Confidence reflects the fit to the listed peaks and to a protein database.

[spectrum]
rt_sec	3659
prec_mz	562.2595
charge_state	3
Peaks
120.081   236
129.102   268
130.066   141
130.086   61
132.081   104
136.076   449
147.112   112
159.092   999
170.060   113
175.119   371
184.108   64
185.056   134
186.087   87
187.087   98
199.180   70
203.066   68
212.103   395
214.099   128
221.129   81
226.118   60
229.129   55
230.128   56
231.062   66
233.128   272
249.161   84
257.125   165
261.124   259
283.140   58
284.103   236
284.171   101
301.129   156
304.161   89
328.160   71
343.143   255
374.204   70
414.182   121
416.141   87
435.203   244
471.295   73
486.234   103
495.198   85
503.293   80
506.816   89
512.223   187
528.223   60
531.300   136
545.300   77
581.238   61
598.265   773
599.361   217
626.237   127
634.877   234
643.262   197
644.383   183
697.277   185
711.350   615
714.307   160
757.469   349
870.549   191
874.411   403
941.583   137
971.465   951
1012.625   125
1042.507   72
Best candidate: WNPNMAPYIYMER 0.99
PTMs: none; Molecular formula: C77H109N19O20S2; Precursor mass error: +1.7 ppm; Share of listed intensity explained: 64%; Bond coverage: 10 of 12; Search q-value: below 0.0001; Neutral mass: 1683.757 Da
Assignments: 136.076 -> imm(Y), 159.092 -> imm(W), 175.119 -> y1, 184.108 -> int. NP-CO, 212.103 -> int. NP, 233.128 -> int. PY-CO, 261.124 -> int. PY, 284.103 -> b2-NH3, 301.129 -> b2, 304.161 -> y2, 343.143 -> int. PNM, 374.204 -> int. PYI, 414.182 -> int. PNMA, 435.203 -> y3, 486.234 -> y7^2+, 495.198 -> b4-NH3, 512.223 -> b4, 581.238 -> y4-NH3, 598.265 -> y4, 626.237 -> b5-NH3, 643.262 -> b5, 697.277 -> b6-NH3, 711.350 -> y5, 714.307 -> b6, 874.411 -> y6, 971.465 -> y7, 1042.507 -> y8
Probable second peptide in the scan: DDWAGQAAILLNNKR (3+), giving 231.062 -> b2, 531.300 -> y4, 644.383 -> y5, 757.469 -> y6, 870.549 -> y7, 941.583 -> y8, 1012.625 -> y9

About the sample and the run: Sample organism: Maribacter sp. MAR_2009_72. Conditions of this sample: strain: MAR_2009_72 (DSM 29384); material: cells; medium: HaHa_100V with 0.3 g/L casamino acids; treatment: galactose; dose: 2 g/L; time: harvest at OD600 0.25. The sample was digested using trypsin. The peptide ions were fragmented by HCD; the mass spectrometer was Q Exactive HF.